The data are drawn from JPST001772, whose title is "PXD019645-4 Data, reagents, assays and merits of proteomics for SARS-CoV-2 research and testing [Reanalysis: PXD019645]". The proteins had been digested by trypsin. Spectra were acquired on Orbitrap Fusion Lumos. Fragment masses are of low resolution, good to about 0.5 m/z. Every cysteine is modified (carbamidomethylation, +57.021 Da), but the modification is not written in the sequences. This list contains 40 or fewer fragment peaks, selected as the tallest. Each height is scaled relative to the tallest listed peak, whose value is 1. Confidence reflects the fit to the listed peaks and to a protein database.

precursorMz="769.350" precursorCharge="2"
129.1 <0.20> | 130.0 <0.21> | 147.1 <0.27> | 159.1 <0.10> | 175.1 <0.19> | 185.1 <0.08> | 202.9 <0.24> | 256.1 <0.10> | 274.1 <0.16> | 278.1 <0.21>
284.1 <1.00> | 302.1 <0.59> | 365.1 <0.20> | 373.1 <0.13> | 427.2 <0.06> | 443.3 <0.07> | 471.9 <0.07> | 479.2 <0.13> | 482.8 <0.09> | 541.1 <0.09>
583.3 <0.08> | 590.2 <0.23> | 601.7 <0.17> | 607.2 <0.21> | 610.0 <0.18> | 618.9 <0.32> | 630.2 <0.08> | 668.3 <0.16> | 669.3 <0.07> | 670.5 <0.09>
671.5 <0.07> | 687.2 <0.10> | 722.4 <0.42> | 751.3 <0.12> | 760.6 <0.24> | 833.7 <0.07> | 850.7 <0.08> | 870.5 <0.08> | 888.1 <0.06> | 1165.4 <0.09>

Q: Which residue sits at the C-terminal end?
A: Lysine, i.e. K.

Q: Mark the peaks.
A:
284.1,b3-18
302.1,b3
722.4,y6
618.9,y11^2+
147.1,y1
202.9,b2
760.6,precursor-18^2+
590.2,y5-17
278.1,y2
130.0,y1-17
607.2,y5
365.1,y3
129.1,y1-18
175.1,a2
610.0,y11-18^2+
274.1,a3
668.3,y12^2+
479.2,y4
373.1,b4
1165.4,y10
482.8,y8^2+
583.3,y10^2+
185.1,b2-18

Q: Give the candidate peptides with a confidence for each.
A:
1. DSVASNNKDQNSMK: very strong, 99%

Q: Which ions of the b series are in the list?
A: b2, b3 and b4.